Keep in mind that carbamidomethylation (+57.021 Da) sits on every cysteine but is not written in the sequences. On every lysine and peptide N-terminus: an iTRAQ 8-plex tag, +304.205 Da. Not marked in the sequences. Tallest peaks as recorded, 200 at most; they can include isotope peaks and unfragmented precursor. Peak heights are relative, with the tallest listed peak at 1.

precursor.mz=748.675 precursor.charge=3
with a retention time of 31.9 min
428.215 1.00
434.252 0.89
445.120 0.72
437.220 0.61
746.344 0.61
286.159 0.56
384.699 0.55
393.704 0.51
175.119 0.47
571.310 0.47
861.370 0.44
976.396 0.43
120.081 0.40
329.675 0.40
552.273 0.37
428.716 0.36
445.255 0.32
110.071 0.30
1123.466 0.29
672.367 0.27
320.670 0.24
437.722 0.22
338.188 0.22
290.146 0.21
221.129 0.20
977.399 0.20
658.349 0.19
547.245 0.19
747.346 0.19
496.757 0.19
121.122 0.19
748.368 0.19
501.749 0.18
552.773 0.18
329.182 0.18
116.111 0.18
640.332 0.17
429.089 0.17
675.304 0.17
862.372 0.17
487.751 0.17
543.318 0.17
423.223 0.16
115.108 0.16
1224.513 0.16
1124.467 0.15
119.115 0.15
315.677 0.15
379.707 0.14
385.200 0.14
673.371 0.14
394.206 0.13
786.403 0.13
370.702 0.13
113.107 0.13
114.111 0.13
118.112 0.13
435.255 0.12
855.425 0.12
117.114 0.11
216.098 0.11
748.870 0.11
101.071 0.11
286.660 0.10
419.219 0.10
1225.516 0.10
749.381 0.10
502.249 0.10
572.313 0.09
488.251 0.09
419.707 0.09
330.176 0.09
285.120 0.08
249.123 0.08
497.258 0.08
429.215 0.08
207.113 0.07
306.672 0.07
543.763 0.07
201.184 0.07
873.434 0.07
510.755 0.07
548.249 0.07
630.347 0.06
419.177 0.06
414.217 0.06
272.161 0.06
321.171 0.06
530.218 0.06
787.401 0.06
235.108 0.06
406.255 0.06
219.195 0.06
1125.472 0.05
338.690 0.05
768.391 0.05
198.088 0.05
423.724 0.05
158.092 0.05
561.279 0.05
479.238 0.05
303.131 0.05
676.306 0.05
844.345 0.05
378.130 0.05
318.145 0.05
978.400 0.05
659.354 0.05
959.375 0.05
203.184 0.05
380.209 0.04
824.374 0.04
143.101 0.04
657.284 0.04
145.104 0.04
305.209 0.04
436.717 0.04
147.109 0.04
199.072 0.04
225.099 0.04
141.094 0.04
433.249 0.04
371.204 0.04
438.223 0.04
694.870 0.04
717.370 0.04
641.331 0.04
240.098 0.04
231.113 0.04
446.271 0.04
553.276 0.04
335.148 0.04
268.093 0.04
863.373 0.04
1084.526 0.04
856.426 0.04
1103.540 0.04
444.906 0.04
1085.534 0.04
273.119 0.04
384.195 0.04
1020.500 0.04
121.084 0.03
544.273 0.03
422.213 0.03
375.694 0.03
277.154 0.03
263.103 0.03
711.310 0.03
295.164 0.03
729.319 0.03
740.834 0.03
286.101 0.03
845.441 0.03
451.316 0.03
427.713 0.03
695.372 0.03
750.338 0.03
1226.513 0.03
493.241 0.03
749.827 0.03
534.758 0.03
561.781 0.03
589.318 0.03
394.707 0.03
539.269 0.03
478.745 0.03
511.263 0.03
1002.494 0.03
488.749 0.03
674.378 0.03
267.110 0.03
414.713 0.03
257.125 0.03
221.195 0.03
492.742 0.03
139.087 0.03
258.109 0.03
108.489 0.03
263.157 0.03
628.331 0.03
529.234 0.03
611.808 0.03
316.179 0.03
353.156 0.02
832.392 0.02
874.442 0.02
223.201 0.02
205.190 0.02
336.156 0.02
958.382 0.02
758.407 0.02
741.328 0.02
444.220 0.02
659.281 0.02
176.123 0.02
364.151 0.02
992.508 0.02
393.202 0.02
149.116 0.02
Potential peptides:
1. EHSQSFTFDDAQQEDR 0.99
Theoretical neutral mass: 2243.0034 Da | Bond coverage: 14 of 15 | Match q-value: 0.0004 | Protein: Chaperone Ric-8A (Ric8a, Q80ZG1) | Location: 28-43 | Neutral mass: 2243.003 Da | Order not shown by the fragments: Q13-E14
Identified fragments: 101.071 is imm(Q) | 110.071 is imm(H) | 113.107 is reporter | 114.111 is reporter | 115.108 is reporter | 116.111 is reporter | 117.114 is reporter | 118.112 is reporter | 119.115 is reporter | 121.122 is reporter | 158.092 is y1-NH3 | 175.119 is y1 | 176.123 is y1 M+1 | 198.088 is internal SQ-H2O | 207.113 is internal SF-CO | 216.098 is internal SQ | 221.129 is internal FT-CO | 225.099 is internal HS | 231.113 is internal FT-H2O | 235.108 is internal SF | 240.098 is internal QE-H2O | 249.123 is internal FT | 257.125 is internal QQ | 258.109 is internal QE | 263.103 is internal FD | 273.119 is y2-NH3 | 277.154 is b2-H2O 2+ | 285.120 is internal SQS-H2O | 286.159 is b2 2+ | 286.660 is b2 2+ M+1 | 290.146 is y2 | 303.131 is internal SQS | 305.209 is cleaved tag | 318.145 is internal SFT-H2O | 320.670 is b3-H2O 2+ | 321.171 is b3-H2O 2+ M+1 | 329.675 is b3 2+ | 330.176 is b3 2+ M+1 | 335.148 is internal HSQ-H2O | 336.156 is internal SFT | 353.156 is internal HSQ | 364.151 is internal TFD | 378.130 is internal FDD | 384.699 is b4-H2O 2+ | 385.200 is b4-H2O 2+ M+1 | 393.704 is b4 2+ | 394.206 is b4 2+ M+1 | 394.707 is b4 2+ M+2 | 406.255 is a1 | 428.215 is b5-H2O 2+ | 428.716 is b5-H2O 2+ M+1 | 429.215 is b5-H2O 2+ M+2 | 434.252 is b1 | 435.255 is b1 M+1 | 437.220 is b5 2+ | 437.722 is b5 2+ M+1 | 438.223 is b5 2+ M+2 | 501.749 is b6-H2O 2+ | 502.249 is b6-H2O 2+ M+1 | 510.755 is b6 2+ | 511.263 is b6 2+ M+1 | 529.234 is y4-H2O | 530.218 is y4-NH3 | 543.318 is a2 | 547.245 is y4 | 548.249 is y4 M+1 | 552.273 is b7-H2O 2+ | 552.773 is b7-H2O 2+ M+1 | 553.276 is b7-H2O 2+ M+2 | 561.279 is b7 2+ | 561.781 is b7 2+ M+1 | 571.310 is b2 | 572.313 is b2 M+1 | 630.347 is a3 | 640.332 is b3-H2O | 641.331 is b3-H2O M+1 | 657.284 is y5-H2O | 658.349 is b3 | 659.354 is b3 M+1 | 675.304 is y5 | 676.306 is y5 M+1 | 729.319 is y6-NH3 | 740.834 is b10-H2O 2+ | 741.328 is b10-H2O 2+ M+1 | 746.344 is y6 | 747.346 is y6 M+1 | 758.407 is a4 | 768.391 is b4-H2O | 786.403 is b4 | 787.401 is b4 M+1 | 844.345 is y7-NH3 | 845.441 is a5 | 855.425 is b5-H2O | 856.426 is b5-H2O M+1 | 861.370 is y7 | 862.372 is y7 M+1 | 863.373 is y7 M+2 | 873.434 is b5 | 874.442 is b5 M+1 | 958.382 is y8-H2O | 959.375 is y8-NH3 | 976.396 is y8 | 977.399 is y8 M+1 | 978.400 is y8 M+2 | 992.508 is a6 | 1002.494 is b6-H2O | 1020.500 is b6 | 1103.540 is b7-H2O | 1123.466 is y9 | 1124.467 is y9 M+1 | 1125.472 is y9 M+2 | 1224.513 is y10 | 1225.516 is y10 M+1 | 1226.513 is y10 M+2

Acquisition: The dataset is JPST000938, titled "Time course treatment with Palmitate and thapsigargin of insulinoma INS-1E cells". Source species: Rattus rattus. Proteins digested, iTRAQ 8-plex labelled, pooled, fractionated by liquid chromatography (fractions each run separately), analysed by LC-MS/MS on LTQ Orbitrap Velos. Recorded for this sample: material: INS-1E insulinoma cells; strain: INS-1E. The peptides result from digestion with trypsin. How were the spectra acquired? On LTQ Orbitrap Velos, using HCD.